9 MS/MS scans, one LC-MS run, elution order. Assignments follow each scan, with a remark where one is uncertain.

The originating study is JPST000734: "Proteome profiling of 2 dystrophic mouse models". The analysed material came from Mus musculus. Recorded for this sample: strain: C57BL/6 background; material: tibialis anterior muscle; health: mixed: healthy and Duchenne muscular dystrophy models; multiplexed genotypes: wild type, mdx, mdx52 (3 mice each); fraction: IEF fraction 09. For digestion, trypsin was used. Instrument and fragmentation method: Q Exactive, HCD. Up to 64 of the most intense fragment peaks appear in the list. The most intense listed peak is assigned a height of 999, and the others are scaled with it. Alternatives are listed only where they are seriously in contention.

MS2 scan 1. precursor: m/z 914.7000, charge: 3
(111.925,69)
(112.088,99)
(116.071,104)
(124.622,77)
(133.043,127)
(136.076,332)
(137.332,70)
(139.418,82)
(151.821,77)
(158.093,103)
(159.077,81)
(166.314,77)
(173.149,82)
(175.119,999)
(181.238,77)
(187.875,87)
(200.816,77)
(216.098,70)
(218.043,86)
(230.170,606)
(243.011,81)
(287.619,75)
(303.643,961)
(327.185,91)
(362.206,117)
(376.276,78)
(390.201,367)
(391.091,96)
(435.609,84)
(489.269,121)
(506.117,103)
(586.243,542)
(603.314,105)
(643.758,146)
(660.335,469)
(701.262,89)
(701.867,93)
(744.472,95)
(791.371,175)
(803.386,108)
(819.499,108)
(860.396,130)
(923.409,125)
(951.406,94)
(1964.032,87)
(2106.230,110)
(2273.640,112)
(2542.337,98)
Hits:
- (tmt)-C(cam)VNGMC(cam)IC(cam)DDDYTGEDC(cam)RDR via the M+2 peak - 99%
Explained intensity: 70% | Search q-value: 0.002 | Neutral mass: 2741.078 Da (M+2 peak)
Peak assignments: 175.119 y1, 303.643 y4 2+, 230.170 cleaved tag, 586.243 y9 2+, 660.335 b4, 390.201 b1, 136.076 Imm-Y, 791.371 b5, 643.758 y10 2+, 133.043 Imm-C(cam), 923.409 a6, 489.269 b2, 362.206 a1, 603.314 b3, 158.093 y1-NH3, 506.117 int. C(cam)DDD, 112.088 Imm-R-NH3, 391.091 int. C(cam)DD, 951.406 b6, 159.077 int. TG

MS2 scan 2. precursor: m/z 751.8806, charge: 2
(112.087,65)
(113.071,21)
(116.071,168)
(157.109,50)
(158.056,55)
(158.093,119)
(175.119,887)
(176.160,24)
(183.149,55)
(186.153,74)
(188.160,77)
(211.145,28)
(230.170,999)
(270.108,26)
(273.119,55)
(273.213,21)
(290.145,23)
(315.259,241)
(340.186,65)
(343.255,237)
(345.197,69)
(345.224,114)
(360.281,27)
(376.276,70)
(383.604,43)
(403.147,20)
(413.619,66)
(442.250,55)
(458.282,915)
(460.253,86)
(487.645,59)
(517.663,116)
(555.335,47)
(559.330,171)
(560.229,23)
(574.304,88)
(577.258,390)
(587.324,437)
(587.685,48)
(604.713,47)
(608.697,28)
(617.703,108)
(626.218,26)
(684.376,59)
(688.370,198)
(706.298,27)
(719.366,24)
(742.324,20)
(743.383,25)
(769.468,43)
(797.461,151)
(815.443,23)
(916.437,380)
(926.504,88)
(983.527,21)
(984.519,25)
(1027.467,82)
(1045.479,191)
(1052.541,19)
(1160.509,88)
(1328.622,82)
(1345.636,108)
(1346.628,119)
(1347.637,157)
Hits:
- (tmt)-IDEPLEGSE(me)DR - 90%
Explained intensity: 72% | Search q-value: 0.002 | Neutral mass: 1501.747 Da
Peak assignments: 230.170 cleaved tag, 458.282 b2, 175.119 y1, 587.324 b3, 577.258 y5, 916.437 y8, 315.259 a1, 343.255 b1, 1045.479 y9, 559.330 a3, 797.461 b5, 158.093 y1-NH3, 926.504 b6, 1160.509 y10, 1027.467 y9-H2O, 112.087 Imm-R-NH3, 340.186 int. EPL, 684.376 b4, 273.119 y2-NH3, 183.149 int. PL-CO, 157.109 y1-H2O, 769.468 a5, 211.145 int. PL, 706.298 y6, 290.145 y2, 560.229 y5-NH3, 983.527 b7, 403.147 int. GSE(me)D, 1052.541 b8-H2O

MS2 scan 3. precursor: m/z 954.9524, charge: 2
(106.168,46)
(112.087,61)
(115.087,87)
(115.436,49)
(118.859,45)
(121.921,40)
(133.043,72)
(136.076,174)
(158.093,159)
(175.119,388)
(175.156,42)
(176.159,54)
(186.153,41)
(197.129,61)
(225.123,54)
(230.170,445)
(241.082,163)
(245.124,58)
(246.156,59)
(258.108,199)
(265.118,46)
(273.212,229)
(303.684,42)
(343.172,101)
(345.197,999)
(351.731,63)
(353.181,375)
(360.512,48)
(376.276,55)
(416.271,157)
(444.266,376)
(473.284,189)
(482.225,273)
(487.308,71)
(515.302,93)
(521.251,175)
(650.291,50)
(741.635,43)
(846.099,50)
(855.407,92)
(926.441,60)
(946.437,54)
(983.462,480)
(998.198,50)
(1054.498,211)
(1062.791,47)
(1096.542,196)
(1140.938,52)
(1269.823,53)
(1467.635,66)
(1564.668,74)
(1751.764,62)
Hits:
- (tmt)-DVAQD(-h2o)DAGLYEC(cam)VSR - 50%
- (tmt)-DVAQDD(-h2o)AGLYEC(cam)VSR - 40%
Neutral mass: 1907.890 Da
Peak assignments (best match): 345.197 b1, 983.462 b8, 230.170 cleaved tag, 175.119 y1, 444.266 b2, 1054.498 y9, 1096.542 b9, 521.251 y4, 136.076 Imm-Y, 158.093 y1-NH3, 416.271 a2, 515.302 b3, 855.407 b6, 133.043 Imm-C(cam), 487.308 a3, 112.087 Imm-R-NH3, 926.441 b7, 245.124 y2-NH3, 946.437 parent-NH3 2+, 650.291 y5

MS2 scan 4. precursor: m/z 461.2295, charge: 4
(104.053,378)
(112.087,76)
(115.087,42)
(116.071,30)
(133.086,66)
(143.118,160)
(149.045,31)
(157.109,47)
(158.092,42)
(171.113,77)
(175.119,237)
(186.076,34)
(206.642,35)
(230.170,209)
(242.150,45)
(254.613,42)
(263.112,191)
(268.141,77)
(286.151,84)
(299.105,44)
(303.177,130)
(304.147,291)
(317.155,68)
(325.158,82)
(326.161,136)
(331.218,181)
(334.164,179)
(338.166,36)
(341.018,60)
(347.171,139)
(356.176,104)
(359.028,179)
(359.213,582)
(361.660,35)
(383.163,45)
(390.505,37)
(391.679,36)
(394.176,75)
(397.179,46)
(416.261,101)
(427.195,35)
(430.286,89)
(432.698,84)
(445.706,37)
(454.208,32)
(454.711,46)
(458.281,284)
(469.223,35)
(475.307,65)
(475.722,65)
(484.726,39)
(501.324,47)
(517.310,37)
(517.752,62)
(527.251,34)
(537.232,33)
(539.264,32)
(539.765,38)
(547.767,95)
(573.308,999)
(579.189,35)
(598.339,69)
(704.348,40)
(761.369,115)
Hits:
- (tmt)-EVDMGLAADVGTLQR with a calcium ion in place of two protons (+37.947 Da) (unlocalised) - 90%
Neutral mass: 1840.889 Da
Peak assignments: 573.308 b3, 359.213 b1, 104.053 Imm-M, 458.281 b2, 175.119 y1, 230.170 cleaved tag, 331.218 a1, 143.118 int. GL-CO, 303.177 y2, 761.369 b5, 416.261 y3, 430.286 a2, 286.151 y2-NH3, 171.113 int. GL, 112.087 Imm-R-NH3, 475.722 y9-H2O 2+, 157.109 y1-H2O, 242.150 int. LQ, 158.092 y1-NH3, 704.348 b4, 484.726 y9 2+, 517.310 y4

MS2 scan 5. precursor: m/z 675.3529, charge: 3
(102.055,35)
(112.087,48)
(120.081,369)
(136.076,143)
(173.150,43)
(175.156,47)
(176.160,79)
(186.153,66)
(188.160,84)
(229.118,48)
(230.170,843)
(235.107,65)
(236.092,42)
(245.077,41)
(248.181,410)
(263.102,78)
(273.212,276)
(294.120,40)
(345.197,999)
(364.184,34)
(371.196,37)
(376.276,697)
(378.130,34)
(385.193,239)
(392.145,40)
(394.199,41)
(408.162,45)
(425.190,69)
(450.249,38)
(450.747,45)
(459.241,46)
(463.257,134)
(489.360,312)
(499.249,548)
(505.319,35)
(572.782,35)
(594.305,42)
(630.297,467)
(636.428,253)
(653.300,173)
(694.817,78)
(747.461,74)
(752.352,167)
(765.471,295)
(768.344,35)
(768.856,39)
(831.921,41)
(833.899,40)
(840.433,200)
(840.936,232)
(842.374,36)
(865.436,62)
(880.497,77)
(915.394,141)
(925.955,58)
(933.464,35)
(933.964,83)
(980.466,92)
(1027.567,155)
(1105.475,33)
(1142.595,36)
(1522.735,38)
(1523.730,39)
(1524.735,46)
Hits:
- (tmt)-NN(-nh3)DGRIDFDEFLK(tmt) - 45%
- (tmt)-N(-nh3)NDGRIDFDEFLK(tmt) - 25%
Neutral mass: 2023.037 Da
Peak assignments (best match): 230.170 cleaved tag, 376.276 y1, 499.249 b7 2+, 630.297 b9 2+, 120.081 Imm-F, 489.360 y2, 765.471 y4, 636.428 y3, 385.193 b5 2+, 752.352 b5-NH3, 1027.567 y6, 980.466 b7-NH3, 263.102 int. DF, 694.817 b10 2+, 880.497 y5, 747.461 y4-H2O, 235.107 int. DF-CO, 865.436 b6-NH3, 229.118 int. ID, 112.087 Imm-R-NH3, 831.921 y12-H2O 2+, 245.077 int. DE, 392.145 int. FDE, 1142.595 y7, 572.782 b8 2+, 102.055 Imm-E, 378.130 int. DFD

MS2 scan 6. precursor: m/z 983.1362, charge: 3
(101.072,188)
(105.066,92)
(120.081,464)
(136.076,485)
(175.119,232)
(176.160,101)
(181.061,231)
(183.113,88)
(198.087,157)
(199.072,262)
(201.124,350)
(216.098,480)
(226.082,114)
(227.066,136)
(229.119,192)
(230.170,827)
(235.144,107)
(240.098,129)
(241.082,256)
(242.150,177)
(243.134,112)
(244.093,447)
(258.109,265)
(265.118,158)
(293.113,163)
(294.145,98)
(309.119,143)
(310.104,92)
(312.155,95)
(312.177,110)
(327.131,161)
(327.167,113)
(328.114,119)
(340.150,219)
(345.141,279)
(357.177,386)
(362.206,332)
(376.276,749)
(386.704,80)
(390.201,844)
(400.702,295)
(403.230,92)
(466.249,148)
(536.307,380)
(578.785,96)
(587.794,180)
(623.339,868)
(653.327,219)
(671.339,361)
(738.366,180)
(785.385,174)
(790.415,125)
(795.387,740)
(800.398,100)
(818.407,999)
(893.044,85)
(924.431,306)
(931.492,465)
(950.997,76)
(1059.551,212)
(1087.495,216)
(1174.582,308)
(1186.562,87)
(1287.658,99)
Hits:
- (tmt)-C(cam)PPSFLQDIESQEVYEGDSC(cam)K(tmt) via the M+1 peak - 99%
Explained intensity: 78% | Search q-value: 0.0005 | Neutral mass: 2946.387 Da (M+1 peak)
Peak assignments: 818.407 b5, 623.339 y3, 390.201 b1, 230.170 cleaved tag, 376.276 y1, 795.387 y5, 136.076 Imm-Y, 216.098 int. SQ, 931.492 b6, 120.081 Imm-F, 244.093 int. QD, 357.177 int. LQD, 536.307 y2, 671.339 b4, 201.124 int. DI-CO, 362.206 a1, 1174.582 b8, 924.431 y6, 345.141 int. ESQ, 258.109 int. QE, 653.327 b4-H2O, 1087.495 y7, 1059.551 b7, 229.119 int. DI, 101.072 Imm-Q, 738.366 y4, 242.150 int. LQ, 293.113 int. YE, 327.131 int. ESQ-H2O, 265.118 int. YE-CO, 198.087 int. SQ-H2O, 240.098 int. QE-H2O, 790.415 a5, 243.134 int. IE, 312.177 y3 2+, 800.398 b5-H2O, 1287.658 b9, 1186.562 y8

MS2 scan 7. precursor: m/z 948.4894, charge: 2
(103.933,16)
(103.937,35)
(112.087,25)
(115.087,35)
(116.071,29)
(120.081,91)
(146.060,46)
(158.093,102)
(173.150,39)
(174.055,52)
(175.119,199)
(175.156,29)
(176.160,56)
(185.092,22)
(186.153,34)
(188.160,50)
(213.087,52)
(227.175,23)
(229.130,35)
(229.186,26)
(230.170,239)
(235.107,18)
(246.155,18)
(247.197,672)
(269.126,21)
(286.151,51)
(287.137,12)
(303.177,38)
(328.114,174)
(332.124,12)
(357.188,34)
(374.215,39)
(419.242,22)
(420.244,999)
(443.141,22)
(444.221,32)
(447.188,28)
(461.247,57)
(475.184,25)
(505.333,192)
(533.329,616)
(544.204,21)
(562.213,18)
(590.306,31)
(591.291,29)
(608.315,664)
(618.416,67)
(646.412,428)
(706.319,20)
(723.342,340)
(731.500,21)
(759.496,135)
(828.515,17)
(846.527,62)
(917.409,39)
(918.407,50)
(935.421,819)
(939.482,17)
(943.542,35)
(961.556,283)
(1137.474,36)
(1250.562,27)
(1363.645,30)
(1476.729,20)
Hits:
- (tmt)-W(kyn)LLLSDPDDFSAGAR - 90%
Explained intensity: 83% | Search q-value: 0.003 | Neutral mass: 1894.964 Da
Peak assignments: 420.244 b1, 935.421 y9, 608.315 y6, 533.329 b2, 646.412 b3, 723.342 y7, 961.556 b6, 230.170 cleaved tag, 175.119 y1, 505.333 a2, 328.114 int. DPD, 759.496 b4, 158.093 y1-NH3, 120.081 Imm-F, 618.416 a3, 846.527 b5, 461.247 y5, 213.087 int. DP, 286.151 y3-NH3, 374.215 y4, 917.409 y9-H2O, 303.177 y3, 1137.474 y11, 943.542 b6-H2O, 229.130 y2-NH3, 357.188 y4-NH3, 444.221 y5-NH3, 590.306 y6-H2O, 1363.645 y13, 591.291 y6-NH3, 1250.562 y12, 112.087 Imm-R-NH3, 475.184 int. PDDF, 227.175 int. LL, 443.141 int. DPDD, 185.092 int. DP-CO, 731.500 a4, 706.319 y7-NH3, 1476.729 y14, 562.213 int. PDDFS, 235.107 int. FS, 246.155 y2, 828.515 b5-H2O, 939.482 parent-H2O 2+, 287.137 int. SAGA

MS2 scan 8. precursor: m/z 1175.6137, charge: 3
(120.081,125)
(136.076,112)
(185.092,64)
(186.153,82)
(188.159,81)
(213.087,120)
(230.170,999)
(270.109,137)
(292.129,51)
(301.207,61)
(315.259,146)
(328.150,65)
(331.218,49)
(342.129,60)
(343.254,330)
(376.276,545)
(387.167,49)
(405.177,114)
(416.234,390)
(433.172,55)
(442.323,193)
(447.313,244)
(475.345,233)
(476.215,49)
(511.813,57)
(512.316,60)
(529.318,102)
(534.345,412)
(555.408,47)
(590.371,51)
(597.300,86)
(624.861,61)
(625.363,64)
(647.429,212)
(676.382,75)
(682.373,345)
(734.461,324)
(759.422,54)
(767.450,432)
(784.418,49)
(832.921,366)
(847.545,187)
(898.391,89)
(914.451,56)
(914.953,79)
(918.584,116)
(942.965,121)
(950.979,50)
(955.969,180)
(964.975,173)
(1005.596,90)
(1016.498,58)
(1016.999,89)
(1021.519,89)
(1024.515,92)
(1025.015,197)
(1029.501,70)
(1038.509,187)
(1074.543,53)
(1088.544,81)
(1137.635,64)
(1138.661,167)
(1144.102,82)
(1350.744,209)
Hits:
- (tmt)-LVID(-h2o)DVRPEDEGDYTFVPDGYALSLSAK(tmt) - 45%
- (tmt)-LVIDD(-h2o)VRPEDEGDYTFVPDGYALSLSAK(tmt) - 45%
Neutral mass: 3523.819 Da
Peak assignments (best match): 230.170 cleaved tag, 376.276 y1, 767.450 b5, 534.345 y3, 832.921 b13 2+, 682.373 b10 2+, 343.254 b1, 734.461 y5, 447.313 y2, 647.429 y4, 1350.744 y11, 442.323 b2, 847.545 y6, 1038.509 b16 2+, 955.969 b15-H2O 2+, 964.975 b15 2+, 1138.661 y9, 315.259 a1, 270.109 int. PDG, 120.081 Imm-F, 213.087 int. PD, 918.584 y7, 136.076 Imm-Y, 1005.596 b7-NH3, 914.953 b14 2+ M+1, 1029.501 b16-H2O 2+, 185.092 int. PD-CO, 625.363 b9 2+ M+1, 624.861 b9 2+, 342.129 int. PED, 512.316 b7 2+ M+1, 511.813 b7 2+, 914.451 b14 2+, 433.172 int. PDGY, 292.129 int. GYA, 555.408 b3

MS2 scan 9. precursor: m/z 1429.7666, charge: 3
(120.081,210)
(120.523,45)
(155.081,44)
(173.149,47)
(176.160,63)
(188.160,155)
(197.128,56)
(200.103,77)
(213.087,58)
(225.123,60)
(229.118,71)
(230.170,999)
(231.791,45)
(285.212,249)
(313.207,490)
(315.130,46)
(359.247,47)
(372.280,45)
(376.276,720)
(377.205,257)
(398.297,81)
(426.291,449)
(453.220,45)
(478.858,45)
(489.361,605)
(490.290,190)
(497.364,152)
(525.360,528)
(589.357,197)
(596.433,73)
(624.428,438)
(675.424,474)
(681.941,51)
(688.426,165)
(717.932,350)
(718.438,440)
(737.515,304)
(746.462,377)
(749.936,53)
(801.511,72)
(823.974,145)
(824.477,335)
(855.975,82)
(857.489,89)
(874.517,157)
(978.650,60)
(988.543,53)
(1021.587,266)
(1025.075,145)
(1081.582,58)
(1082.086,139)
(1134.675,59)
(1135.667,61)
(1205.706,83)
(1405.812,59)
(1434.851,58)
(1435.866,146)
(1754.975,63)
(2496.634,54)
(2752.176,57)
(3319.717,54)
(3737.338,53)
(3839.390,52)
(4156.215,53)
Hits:
- (tmt)-M(ox)LVVLLQANRDPDTAIDDAQVELDAQALFQAGELK(tmt) via the M+2 peak - 85%
- (tmt)-M(ox)LVVLLQANRDPDTAIDDAQVELDAQ(deam)ALFQAGELK(tmt) via the M+1 peak - 5%
Explained intensity: 62% | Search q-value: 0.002 | Neutral mass: 4286.278 Da (M+2 peak)
Peak assignments (best match): 230.170 cleaved tag, 376.276 y1, 489.361 y2, 525.360 b3-CH4SO, 675.424 y4, 426.291 b2-CH4SO, 624.428 b4-CH4SO, 746.462 y5, 737.515 b5-CH4SO, 1021.587 y7, 377.205 b1, 120.081 Imm-F, 589.357 b3, 490.290 b2, 688.426 b4, 874.517 y6, 857.489 y6-NH3, 1205.706 y9, 855.975 b13 2+, 801.511 b5, 978.650 b7-CH4SO, 1134.675 y8, 749.936 b11 2+, 359.247 y1-NH3, 315.130 int. DAQ